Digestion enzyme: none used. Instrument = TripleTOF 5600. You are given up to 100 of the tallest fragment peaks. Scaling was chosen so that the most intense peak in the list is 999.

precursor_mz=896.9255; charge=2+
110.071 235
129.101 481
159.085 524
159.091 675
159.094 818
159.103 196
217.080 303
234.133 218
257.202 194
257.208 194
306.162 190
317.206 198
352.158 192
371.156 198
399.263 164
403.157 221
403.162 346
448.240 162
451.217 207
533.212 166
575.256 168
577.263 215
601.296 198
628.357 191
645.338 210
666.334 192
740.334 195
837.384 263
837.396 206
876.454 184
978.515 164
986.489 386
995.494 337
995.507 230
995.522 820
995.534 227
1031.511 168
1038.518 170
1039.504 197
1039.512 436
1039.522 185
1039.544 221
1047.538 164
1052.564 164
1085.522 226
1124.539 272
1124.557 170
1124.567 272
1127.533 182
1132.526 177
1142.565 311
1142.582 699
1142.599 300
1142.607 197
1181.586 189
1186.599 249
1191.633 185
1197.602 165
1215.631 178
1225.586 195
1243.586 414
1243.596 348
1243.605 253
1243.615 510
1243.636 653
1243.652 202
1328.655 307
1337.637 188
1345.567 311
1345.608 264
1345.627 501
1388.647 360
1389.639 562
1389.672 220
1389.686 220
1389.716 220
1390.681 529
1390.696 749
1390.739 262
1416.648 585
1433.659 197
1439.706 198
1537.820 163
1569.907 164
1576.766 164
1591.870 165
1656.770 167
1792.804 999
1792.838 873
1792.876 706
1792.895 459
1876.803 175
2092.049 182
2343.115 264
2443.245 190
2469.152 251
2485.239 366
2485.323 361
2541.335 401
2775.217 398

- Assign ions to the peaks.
  448.240 (y4), 876.454 (y8), 1039.512 (y9 +Y), 1186.599 (y10 +F), 1243.605 (y11 +G), 1390.681 (y12 +F), 1576.766 (y13 +W), 217.080 (b2 +SE), 403.162 (b3 +W), 1345.608 (b11), 1416.648 (b12 +A), 837.384 (b14^2 +KE), 352.158 (y7-NH3^2), 1225.586 (y11-H2O), 1656.770 (b14-NH3), 1388.647 (a12), 1792.838 (precursor), 159.091 (imm(W)), 1389.639 (a12 isotope), 1389.672 (a12 isotope)

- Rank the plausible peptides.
  SEWFGFYRSGQAKET
ID confidence: almost certain

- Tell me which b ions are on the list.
  b2, b3, b11, b12 and b14.

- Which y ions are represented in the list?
  y4, y8, y9, y10, y11, y12 and y13.